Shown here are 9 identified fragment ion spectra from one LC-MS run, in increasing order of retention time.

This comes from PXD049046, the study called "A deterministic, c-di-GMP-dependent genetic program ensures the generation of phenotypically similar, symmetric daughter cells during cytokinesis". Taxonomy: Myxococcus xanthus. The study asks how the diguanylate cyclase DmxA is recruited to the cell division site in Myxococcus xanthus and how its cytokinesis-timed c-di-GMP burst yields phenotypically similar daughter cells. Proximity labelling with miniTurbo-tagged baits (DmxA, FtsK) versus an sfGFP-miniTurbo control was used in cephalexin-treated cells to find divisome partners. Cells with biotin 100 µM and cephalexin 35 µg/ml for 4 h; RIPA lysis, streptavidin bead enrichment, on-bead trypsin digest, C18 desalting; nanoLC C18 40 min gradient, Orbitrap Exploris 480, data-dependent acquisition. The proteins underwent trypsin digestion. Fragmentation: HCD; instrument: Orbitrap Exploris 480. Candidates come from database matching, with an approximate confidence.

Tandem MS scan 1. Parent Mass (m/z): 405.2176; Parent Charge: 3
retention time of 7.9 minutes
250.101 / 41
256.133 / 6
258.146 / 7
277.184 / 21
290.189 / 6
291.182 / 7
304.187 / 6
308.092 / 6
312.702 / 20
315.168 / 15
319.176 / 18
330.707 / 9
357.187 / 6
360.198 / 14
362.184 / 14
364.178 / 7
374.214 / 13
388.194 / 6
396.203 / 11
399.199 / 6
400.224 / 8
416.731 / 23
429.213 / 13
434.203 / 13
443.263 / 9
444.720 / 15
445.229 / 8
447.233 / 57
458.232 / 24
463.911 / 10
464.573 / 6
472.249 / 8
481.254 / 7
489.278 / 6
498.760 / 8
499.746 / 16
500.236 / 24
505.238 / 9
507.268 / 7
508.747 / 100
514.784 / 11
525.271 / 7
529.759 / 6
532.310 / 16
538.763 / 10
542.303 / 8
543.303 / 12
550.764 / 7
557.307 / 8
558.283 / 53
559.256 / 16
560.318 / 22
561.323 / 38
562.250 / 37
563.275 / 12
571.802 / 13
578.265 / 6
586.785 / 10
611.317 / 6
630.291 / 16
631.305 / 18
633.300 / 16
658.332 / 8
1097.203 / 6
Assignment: GRKPAAAGADGSR
Estimated confidence: 0.90
Calculated mass: 1212.6323 Da
Identified fragments:
- 319.176: y3+
- 434.203: y4+
- 505.238: y5+
- 633.300: y7+
- 388.194: y9++
- 291.182: b6++

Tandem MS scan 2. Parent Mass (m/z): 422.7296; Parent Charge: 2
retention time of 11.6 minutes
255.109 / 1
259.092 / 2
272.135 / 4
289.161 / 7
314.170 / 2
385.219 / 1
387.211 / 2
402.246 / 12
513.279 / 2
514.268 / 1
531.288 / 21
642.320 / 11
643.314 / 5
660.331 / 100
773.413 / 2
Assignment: AIEELNR
Estimated confidence: 0.99
Calculated mass: 843.4450 Da
Identified fragments:
- 289.161: y2+
- 402.246: y3+
- 531.288: y4+
- 660.331: y5+
- 773.413: y6+
- 387.211: y6++
- 314.170: b3+
- 272.135: y2-NH3+
- 385.219: y3-NH3+
- 513.279: y4-H2O+
- 642.320: y5-H2O+
- 259.092: EE internal

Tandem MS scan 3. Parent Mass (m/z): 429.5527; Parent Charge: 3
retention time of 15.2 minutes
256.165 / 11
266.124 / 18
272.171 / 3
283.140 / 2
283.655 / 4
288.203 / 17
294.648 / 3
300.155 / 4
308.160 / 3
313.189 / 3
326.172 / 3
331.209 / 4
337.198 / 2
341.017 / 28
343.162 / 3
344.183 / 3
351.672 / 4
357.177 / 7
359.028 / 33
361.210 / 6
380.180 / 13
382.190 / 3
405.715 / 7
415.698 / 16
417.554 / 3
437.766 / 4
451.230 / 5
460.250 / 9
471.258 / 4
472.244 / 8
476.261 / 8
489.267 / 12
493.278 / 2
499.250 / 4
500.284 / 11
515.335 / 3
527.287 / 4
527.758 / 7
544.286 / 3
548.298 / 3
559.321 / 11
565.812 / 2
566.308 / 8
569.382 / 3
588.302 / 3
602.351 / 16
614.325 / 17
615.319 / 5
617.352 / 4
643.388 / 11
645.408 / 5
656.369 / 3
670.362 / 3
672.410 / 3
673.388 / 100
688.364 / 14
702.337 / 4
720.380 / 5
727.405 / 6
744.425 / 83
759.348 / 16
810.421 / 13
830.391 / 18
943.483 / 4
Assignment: LTELAGGGHFER
Estimated confidence: 0.99
Calculated mass: 1285.6415 Da
Identified fragments:
- 451.230: y3+
- 294.648: y4++
- 702.337: y6+
- 351.672: y6++
- 759.348: y7+
- 380.180: y7++
- 830.391: y8+
- 415.698: y8++
- 943.483: y9+
- 472.244: y9++
- 344.183: b3+
- 343.162: y6-NH3++
- 527.758: y10-H2O++
- 326.172: b3-H2O+
Another precursor seems to contribute: IAALQDVK (2+, m/z 429.26): b3+ 256.165, y3+ 361.210, y4+ 489.267, y5+ 602.351, y6+ 673.388, y7+ 744.425

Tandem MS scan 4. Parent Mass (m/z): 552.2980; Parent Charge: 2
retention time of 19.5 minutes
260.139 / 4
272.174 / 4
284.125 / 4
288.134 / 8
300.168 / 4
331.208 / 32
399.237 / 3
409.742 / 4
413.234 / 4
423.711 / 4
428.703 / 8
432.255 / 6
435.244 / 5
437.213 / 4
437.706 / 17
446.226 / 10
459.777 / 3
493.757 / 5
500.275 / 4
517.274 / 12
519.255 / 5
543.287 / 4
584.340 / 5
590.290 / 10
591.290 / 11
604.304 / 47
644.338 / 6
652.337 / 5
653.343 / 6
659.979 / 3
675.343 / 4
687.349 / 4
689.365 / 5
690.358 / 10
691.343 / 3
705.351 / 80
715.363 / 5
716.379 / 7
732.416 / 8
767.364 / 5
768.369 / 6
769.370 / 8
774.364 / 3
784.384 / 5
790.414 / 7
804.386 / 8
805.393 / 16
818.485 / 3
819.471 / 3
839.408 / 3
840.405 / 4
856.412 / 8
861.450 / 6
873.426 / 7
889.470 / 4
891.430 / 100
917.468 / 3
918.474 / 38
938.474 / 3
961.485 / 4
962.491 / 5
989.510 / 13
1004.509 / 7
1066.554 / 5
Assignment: VLWTSADGVR
Estimated confidence: 0.99
Calculated mass: 1102.5771 Da
Identified fragments:
- 331.208: y3+
- 517.274: y5+
- 604.304: y6+
- 705.351: y7+
- 891.430: y8+
- 1004.509: y9+
- 399.237: b3+
- 687.349: y7-H2O+
- 873.426: y8-H2O+
- 437.213: y8-H2O++
- 437.706: y8-NH3++
- 493.757: y9-H2O++
- 543.287: precursor-H2O++
- 260.139: WT-CO internal
- 272.174: LW-CO internal
- 288.134: WT internal
- 300.168: LW internal

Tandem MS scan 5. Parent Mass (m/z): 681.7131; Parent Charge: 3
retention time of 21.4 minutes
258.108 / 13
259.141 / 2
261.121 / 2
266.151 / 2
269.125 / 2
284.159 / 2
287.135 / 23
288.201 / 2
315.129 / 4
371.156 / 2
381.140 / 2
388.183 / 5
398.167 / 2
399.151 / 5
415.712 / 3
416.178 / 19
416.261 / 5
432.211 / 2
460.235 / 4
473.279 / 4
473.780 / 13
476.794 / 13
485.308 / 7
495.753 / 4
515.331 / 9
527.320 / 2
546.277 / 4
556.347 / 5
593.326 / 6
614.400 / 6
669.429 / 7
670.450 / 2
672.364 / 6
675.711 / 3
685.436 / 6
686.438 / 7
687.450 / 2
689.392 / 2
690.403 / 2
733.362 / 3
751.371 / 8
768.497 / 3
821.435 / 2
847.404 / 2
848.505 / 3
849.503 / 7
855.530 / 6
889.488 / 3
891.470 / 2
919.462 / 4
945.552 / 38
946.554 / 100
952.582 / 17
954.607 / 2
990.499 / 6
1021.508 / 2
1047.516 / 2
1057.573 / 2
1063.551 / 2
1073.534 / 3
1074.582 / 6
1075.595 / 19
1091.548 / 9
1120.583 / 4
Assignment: EAPRAPEPAATPSVLAPAVAK
Estimated confidence: 0.90
Calculated mass: 2042.1160 Da
Identified fragments:
- 485.308: y5+
- 556.347: y6+
- 669.429: y7+
- 768.497: y8+
- 855.530: y9+
- 952.582: y10+
- 476.794: y10++
- 527.320: y11++
- 751.371: b7+
- 919.462: b9+
- 460.235: b9++
- 990.499: b10+
- 495.753: b10++
- 1091.548: b11+
- 546.277: b11++
- 733.362: b7-H2O+
- 415.712: b8-H2O++
- 1073.534: b11-H2O+
- 891.470: a9+
- 1063.551: a11+
- 675.711: precursor-H2O+++
- 266.151: PSV-H2O internal
- 284.159: PSV internal
Another precursor seems to contribute: TGQEPYAVVQLR (2+, m/z 680.86): b3+ 287.135, y2+ 288.201, b4+ 416.178, y3+ 416.261, y4+ 515.331, y5+ 614.400, y6+ 685.436, y8+ 945.552

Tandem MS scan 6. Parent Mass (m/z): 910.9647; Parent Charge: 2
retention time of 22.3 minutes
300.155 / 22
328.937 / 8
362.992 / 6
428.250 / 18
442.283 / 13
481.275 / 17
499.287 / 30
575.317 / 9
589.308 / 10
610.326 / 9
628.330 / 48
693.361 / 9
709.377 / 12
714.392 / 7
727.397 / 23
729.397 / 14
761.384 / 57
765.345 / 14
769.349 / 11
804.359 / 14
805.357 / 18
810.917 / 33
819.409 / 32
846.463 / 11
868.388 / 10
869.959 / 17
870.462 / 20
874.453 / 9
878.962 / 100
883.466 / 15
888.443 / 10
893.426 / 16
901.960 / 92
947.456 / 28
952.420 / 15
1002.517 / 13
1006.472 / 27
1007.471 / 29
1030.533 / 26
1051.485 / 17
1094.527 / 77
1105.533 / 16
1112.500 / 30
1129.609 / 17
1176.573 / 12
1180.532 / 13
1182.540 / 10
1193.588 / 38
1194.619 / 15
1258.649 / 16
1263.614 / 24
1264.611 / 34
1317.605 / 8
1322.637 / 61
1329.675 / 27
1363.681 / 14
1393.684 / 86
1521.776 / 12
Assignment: EAVKAEVFQTEM[Oxidation]GPLR
Estimated confidence: 0.99
Calculated mass: 1819.9138 Da
Identified fragments:
- 442.283: y4+
- 589.308: y5+
- 819.409: y7+
- 947.456: y8+
- 1094.527: y9+
- 1193.588: y10+
- 1322.637: y11+
- 1393.684: y12+
- 1521.776: y13+
- 761.384: y13++
- 810.917: y14++
- 300.155: b3+
- 428.250: b4+
- 499.287: b5+
- 628.330: b6+
- 727.397: b7+
- 874.453: b8+
- 1002.517: b9+
- 883.466: y8-CH4SO+
- 1030.533: y9-CH4SO+
- 1176.573: y10-NH3+
- 1329.675: y12-CH4SO+
- 481.275: b5-H2O+
- 610.326: b6-H2O+
- 709.377: b7-H2O+
- 878.962: precursor-CH4SO++
- 901.960: precursor-H2O++

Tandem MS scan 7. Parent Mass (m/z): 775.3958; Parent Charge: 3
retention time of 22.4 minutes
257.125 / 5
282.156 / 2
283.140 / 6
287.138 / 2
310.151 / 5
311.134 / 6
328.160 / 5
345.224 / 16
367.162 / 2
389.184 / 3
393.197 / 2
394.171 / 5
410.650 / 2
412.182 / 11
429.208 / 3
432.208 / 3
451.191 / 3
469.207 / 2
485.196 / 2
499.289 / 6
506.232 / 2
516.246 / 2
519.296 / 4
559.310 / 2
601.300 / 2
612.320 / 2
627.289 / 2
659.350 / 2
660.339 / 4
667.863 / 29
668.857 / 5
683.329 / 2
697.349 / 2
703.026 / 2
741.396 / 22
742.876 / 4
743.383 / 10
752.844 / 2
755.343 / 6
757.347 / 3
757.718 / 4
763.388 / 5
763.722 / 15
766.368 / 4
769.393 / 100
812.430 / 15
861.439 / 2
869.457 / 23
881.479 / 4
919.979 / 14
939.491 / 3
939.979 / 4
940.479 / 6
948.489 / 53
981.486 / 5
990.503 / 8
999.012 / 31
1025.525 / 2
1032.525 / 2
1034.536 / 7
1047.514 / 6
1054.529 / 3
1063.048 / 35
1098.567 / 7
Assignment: QAGATGTNAAFPAERPNPLDAVR
Estimated confidence: 0.99
Calculated mass: 2323.1669 Da
Identified fragments:
- 345.224: y3+
- 881.479: y8+
- 519.296: y9++
- 667.863: y12++
- 741.396: y13++
- 812.430: y15++
- 869.457: y16++
- 919.979: y17++
- 948.489: y18++
- 999.012: y19++
- 1034.536: y20++
- 1063.048: y21++
- 1098.567: y22++
- 257.125: b3+
- 328.160: b4+
- 429.208: b5+
- 659.350: y12-NH3++
- 939.491: y18-H2O++
- 939.979: y18-NH3++
- 990.503: y19-NH3++
- 1025.525: y20-H2O++
- 1054.529: y21-NH3++
- 310.151: b4-H2O+
- 311.134: b4-NH3+
- 412.182: b5-NH3+
- 469.207: b6-NH3+
- 981.486: b20-H2O++
- 769.393: precursor-H2O+++
- 940.479: y18-NH3++ isotope

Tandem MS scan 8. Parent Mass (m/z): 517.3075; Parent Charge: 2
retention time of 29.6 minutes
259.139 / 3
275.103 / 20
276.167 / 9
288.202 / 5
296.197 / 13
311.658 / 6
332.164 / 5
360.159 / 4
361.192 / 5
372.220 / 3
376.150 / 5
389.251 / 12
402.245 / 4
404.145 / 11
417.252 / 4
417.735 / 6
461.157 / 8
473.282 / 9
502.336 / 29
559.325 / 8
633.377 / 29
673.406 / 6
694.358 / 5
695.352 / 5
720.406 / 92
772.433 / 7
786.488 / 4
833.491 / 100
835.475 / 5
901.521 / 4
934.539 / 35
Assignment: VTLSMLLTR
Estimated confidence: 0.99
Calculated mass: 1032.6002 Da
Identified fragments:
- 276.167: y2+
- 389.251: y3+
- 502.336: y4+
- 633.377: y5+
- 720.406: y6+
- 833.491: y7+
- 417.252: y7++
- 934.539: y8+
- 259.139: y2-NH3+
- 372.220: y3-NH3+
- 296.197: b3-H2O+
- 332.164: LSM internal

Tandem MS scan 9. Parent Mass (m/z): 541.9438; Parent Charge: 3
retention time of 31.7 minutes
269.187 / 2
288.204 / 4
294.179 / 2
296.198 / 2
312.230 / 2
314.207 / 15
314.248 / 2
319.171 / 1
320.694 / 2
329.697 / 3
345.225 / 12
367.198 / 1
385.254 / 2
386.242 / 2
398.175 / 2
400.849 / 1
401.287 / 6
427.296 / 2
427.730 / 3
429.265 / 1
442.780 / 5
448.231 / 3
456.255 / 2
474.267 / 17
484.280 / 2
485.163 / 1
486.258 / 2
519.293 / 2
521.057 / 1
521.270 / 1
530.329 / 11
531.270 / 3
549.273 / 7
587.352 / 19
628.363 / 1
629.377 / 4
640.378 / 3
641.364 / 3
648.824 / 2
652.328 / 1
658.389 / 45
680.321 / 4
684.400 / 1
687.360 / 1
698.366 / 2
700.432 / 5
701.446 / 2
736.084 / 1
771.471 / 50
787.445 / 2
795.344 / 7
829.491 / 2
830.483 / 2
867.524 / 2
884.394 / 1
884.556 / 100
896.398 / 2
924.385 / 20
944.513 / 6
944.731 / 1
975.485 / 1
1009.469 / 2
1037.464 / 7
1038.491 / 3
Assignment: RYQTMDELLEGLR
Estimated confidence: 0.99
Calculated mass: 1622.8086 Da
Identified fragments:
- 288.204: y2+
- 345.225: y3+
- 474.267: y4+
- 587.352: y5+
- 294.179: y5++
- 700.432: y6+
- 829.491: y7+
- 944.513: y8+
- 448.231: b3+
- 549.273: b4+
- 680.321: b5+
- 795.344: b6+
- 398.175: b6++
- 924.385: b7+
- 1037.464: b8+
- 456.255: y4-H2O+
- 531.270: b4-H2O+
- 652.328: a5+
- 896.398: a7+
Another precursor seems to contribute: TVLLQELIR (2+, m/z 542.84): b3+ 314.207, y3+ 401.287, y4+ 530.329, y5+ 658.389, y6+ 771.471, y7+ 884.556